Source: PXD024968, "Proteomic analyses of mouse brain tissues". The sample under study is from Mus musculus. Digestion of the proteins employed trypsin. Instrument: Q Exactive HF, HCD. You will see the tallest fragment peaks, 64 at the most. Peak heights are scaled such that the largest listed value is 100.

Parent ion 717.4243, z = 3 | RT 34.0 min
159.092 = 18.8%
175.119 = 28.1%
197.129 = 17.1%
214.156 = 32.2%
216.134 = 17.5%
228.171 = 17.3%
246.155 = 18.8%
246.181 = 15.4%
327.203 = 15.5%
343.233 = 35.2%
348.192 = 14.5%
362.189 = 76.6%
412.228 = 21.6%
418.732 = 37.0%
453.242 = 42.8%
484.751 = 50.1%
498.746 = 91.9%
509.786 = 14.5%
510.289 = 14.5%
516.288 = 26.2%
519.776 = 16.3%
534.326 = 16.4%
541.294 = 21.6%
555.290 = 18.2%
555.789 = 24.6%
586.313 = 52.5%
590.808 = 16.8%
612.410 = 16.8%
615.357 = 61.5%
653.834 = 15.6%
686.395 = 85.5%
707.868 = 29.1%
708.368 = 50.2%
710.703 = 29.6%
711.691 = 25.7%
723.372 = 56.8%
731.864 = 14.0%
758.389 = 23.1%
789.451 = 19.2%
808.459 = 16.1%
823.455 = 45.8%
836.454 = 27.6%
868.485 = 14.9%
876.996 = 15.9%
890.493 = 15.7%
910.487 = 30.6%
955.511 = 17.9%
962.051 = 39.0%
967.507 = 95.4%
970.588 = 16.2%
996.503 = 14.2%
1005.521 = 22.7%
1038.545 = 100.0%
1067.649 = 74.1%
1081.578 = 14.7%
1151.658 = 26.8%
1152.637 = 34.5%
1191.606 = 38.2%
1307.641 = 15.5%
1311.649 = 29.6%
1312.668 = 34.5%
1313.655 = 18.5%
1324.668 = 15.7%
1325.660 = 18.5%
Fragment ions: y2+ +VK = 246.181 | y6+ = 612.410 | y10+ = 970.588 | y11+ +P = 1067.649 | y11++ = 534.326 | y18++ = 876.996 | y20++ +AV = 962.051 | b2+ +VK = 228.171 | b9+ = 868.485 | b10+ +S = 955.511 | b7-NH3++ = 348.192
Likeliest peptide: VKAVNEAGVSKPSATVGPVIVK
Match probability: 90%
Modifications: none
Theoretical neutral mass: 2149.2471 Da
Precursor mass error: +1.9 ppm
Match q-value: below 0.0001
From protein: Titin (Ttn, A2ASS6)
Organism: Mus musculus
Order not shown by the fragments: V1-K2, A3-V4, N5-V9, S13-V16, G17-I20, V21-K22
Looks chimeric with: RINMAHLC(cam)IAGSHAVNGVAR (3+, m/z 716.37): y1+ = 175.119 | y2+ = 246.155 | y5+ = 516.288 | b5+ = 586.313 | y6+ = 615.357 | y7+ = 686.395 | b6+ = 723.372 | y8+ = 823.455 | b7+ = 836.454 | y9+ = 910.487 | y10+ = 967.507 | y11+ = 1038.545 | b12+ = 1324.668